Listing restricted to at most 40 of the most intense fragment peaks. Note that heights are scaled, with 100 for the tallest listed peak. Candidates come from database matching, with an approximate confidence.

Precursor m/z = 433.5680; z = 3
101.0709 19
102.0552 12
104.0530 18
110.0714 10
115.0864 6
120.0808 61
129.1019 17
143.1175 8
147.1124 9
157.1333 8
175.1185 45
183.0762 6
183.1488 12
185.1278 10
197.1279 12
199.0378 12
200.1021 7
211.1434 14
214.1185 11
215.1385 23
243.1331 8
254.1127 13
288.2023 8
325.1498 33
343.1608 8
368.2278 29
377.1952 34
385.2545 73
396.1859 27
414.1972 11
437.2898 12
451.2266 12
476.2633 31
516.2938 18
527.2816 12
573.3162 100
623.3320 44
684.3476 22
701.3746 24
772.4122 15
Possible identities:
1. EAAAALAQGMPLR (99%)
Mods: none | Elemental formula: C55H95N17O17S | Theoretical neutral mass: 1297.6813 Da | Precursor error: +0.7 ppm | Share of listed intensity explained: 65% | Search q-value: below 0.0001 | Neutral mass: 1297.682 Da
Fragment assignments: 101.0709 [imm(Q)], 102.0552 [a1], 104.0530 [imm(M)], 157.1333 [int. AL-CO], 175.1185 [y1], 183.0762 [b2-H2O], 183.1488 [int. PL-CO], 185.1278 [int. AL], 200.1021 [int. AQ], 211.1434 [int. PL], 214.1185 [int. AAA], 254.1127 [b3-H2O], 288.2023 [y2], 325.1498 [b4-H2O], 343.1608 [b4], 368.2278 [y3-NH3], 385.2545 [y3], 396.1859 [b5-H2O], 414.1972 [b5], 516.2938 [y4], 527.2816 [b6], 573.3162 [y5], 684.3476 [y6-NH3], 701.3746 [y6], 772.4122 [y7]

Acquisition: Source organism: Schistosoma mansoni. Sample conditions: material: esophageal fragment of adult worm; time: adult, 45 days after mouse infection. Peptides were generated by digestion with trypsin. The mass spectrometer used for acquisition was Q Exactive HF.